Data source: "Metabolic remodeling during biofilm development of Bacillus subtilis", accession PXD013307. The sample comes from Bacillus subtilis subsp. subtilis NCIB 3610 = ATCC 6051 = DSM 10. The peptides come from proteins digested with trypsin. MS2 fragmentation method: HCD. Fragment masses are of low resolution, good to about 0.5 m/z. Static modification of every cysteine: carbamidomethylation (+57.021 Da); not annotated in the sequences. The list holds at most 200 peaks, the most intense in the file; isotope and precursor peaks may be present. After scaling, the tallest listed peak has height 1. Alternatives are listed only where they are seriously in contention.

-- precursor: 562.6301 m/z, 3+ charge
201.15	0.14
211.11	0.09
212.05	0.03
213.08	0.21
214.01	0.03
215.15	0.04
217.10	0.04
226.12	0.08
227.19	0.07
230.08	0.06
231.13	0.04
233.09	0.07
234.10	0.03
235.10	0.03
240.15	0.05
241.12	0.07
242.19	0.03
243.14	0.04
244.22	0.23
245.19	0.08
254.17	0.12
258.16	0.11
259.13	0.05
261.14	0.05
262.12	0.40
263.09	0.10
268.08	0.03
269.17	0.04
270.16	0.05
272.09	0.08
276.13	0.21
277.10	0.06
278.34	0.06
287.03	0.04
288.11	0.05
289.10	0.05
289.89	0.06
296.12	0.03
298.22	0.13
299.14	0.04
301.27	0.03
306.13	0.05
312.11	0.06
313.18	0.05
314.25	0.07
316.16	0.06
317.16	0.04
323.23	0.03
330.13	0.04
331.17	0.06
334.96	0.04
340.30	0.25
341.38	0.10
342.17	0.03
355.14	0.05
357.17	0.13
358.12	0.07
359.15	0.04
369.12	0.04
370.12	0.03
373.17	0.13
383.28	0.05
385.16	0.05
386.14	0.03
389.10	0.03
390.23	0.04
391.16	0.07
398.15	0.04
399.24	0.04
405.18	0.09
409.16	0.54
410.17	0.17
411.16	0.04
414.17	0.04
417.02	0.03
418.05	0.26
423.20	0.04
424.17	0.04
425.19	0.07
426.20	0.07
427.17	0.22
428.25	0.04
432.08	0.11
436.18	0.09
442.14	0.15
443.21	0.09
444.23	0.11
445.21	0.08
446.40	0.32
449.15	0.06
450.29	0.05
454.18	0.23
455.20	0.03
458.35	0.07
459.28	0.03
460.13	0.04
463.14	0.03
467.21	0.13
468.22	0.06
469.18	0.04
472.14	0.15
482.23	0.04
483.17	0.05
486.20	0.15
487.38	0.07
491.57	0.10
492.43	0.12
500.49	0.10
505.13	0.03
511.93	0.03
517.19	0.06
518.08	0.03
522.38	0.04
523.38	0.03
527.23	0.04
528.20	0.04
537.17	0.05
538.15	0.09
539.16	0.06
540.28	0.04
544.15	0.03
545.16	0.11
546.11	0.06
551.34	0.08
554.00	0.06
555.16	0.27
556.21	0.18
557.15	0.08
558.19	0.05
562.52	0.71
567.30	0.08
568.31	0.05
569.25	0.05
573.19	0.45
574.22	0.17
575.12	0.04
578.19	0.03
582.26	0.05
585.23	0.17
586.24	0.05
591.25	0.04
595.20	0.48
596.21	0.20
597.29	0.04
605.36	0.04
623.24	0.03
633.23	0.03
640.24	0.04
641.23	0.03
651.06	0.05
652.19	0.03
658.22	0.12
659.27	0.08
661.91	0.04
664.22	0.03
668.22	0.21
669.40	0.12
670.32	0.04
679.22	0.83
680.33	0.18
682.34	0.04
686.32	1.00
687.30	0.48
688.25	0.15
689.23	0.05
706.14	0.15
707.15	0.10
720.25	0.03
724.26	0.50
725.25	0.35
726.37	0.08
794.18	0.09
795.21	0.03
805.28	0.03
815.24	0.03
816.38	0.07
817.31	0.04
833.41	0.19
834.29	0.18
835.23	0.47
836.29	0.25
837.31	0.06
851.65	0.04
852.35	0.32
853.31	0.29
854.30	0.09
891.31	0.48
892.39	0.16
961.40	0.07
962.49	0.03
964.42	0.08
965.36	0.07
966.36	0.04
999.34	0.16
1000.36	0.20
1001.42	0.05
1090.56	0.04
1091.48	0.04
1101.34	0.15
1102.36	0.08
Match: SLLSAIPLPDPDYER, probability 99%
Error: +0.8 ppm | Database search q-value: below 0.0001 | Species: Bacillus subtilis | Order not shown by the fragments: S1-L2, S4-A5, Y13-R15
Annotated peaks:
b_2: 201.15
b_3: 314.25
y_5(2+): 340.30
y_7(2+): 446.40
b_5-H2O: 454.18
b_5-H2O 13C: 455.20
y_3: 467.21
b_5: 472.14
y_4: 582.26
b_6: 585.23
b_6 13C: 586.24
y_5: 679.22
y_5 13C: 680.33
b_7: 682.34
y_6: 794.18
y_6 13C: 795.21
y_7: 891.31
y_7 13C: 892.39
y_9: 1101.34
y_9 13C: 1102.36